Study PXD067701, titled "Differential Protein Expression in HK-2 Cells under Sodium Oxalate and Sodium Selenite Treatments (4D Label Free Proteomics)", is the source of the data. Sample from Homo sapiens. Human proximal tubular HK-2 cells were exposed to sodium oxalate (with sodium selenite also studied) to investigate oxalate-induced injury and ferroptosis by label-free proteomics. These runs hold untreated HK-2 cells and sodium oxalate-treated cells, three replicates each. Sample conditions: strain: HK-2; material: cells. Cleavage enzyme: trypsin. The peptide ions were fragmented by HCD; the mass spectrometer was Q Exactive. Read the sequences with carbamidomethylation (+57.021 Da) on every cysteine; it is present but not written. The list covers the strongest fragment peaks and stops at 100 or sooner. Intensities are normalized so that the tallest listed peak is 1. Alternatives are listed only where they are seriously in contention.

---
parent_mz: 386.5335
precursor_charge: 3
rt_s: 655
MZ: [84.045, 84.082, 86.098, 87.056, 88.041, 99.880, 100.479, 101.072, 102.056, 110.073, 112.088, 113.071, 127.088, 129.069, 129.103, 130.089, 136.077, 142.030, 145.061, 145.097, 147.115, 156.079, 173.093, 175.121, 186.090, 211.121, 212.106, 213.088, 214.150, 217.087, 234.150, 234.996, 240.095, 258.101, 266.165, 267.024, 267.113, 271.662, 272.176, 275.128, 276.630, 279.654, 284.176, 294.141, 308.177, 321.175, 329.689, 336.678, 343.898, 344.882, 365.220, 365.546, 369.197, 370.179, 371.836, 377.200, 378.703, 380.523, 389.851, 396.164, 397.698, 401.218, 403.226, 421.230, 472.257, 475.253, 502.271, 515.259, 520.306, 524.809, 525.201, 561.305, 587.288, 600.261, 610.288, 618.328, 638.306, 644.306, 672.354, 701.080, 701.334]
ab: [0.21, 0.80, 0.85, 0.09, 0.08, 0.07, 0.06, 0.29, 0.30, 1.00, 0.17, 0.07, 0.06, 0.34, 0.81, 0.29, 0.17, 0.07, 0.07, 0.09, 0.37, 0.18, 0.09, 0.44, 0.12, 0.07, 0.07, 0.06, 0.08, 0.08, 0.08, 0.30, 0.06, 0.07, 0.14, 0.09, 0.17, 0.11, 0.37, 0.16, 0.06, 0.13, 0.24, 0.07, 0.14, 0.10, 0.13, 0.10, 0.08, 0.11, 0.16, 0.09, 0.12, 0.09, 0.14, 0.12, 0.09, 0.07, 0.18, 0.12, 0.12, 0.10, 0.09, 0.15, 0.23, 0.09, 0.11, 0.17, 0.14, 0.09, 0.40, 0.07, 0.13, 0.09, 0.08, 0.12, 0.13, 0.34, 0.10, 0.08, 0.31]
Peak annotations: [(147.115, "y1"), (284.176, "y2"), (211.121, "y3++"), (520.306, "y4"), (267.113, "b2"), (525.201, "b4"), (129.103, "y1-H2O"), (130.089, "y1-NH3"), (266.165, "y2-H2O"), (403.226, "y3-H2O"), (84.045, "immonium E-H2O"), (84.082, "immonium K-NH3"), (86.098, "immonium L/I"), (102.056, "immonium E"), (110.073, "immonium H")]
Possible peptides:
- HEEEIVHHK (confidence 95%)
Modified residues: none
Chemical formula: C50H76N16O16
Calculated mass: 1156.5625 Da
Bonds covered: 6 of 8
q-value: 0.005
Protein: ATPase inhibitor, mitochondrial (ATP5IF1, Q9UII2)
Peptide ends: one end was not made by the enzyme